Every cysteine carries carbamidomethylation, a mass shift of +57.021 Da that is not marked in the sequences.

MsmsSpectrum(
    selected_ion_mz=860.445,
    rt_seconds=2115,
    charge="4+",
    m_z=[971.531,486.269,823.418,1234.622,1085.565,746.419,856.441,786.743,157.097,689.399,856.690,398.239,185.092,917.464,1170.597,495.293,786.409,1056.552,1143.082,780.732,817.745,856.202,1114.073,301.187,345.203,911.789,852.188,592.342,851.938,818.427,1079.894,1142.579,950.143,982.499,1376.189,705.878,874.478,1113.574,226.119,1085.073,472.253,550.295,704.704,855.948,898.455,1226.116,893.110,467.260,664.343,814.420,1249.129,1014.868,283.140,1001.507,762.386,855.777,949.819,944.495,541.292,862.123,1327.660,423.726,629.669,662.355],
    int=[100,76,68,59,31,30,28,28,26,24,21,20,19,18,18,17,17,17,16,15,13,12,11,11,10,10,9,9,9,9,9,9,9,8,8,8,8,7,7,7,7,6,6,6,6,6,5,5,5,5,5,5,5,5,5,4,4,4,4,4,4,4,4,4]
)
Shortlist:
#1 (-17.03)-QGGNKPQGPPSPPGKPQGPPPQGGNQPQGPPPPPGK [90%]
PTMs: cyclisation to pyroglutamate on the N-terminus; Bond coverage: 13 of 35; Precursor neutral mass: 3437.751 Da; Residues the ladder does not order: Q1-P6, Q7-Q17, G18-Q22, P34-K36
Fragment matches: 301.187 y3+ | 398.239 y4+ | 495.293 y5+ | 592.342 y6+ | 689.399 y7+ | 345.203 y7++ | 746.419 y8+ | 874.478 y9+ | 971.531 y10+ | 486.269 y10++ | 550.295 y11++ | 1327.660 y14+ | 664.343 y14++ | 283.140 b6++ | 818.427 b17++ | 1056.552 b22++ | 704.704 b22+++ | 1113.574 b24++ | 1170.597 b25++ | 780.732 b25+++ | 1234.622 b26++ | 823.418 b26+++ | 898.455 b28+++ | 917.464 b29+++ | 949.819 b30+++ | 1226.116 b26-NH3++ | 855.948 precursor-H2O++++ | 157.097 internal PS-CO | 185.092 internal PS | 226.119 internal PQ | 856.202 precursor-H2O++++ isotope | 1114.073 b24++ isotope

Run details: The sample originates from Homo sapiens. The method of fragmentation was HCD.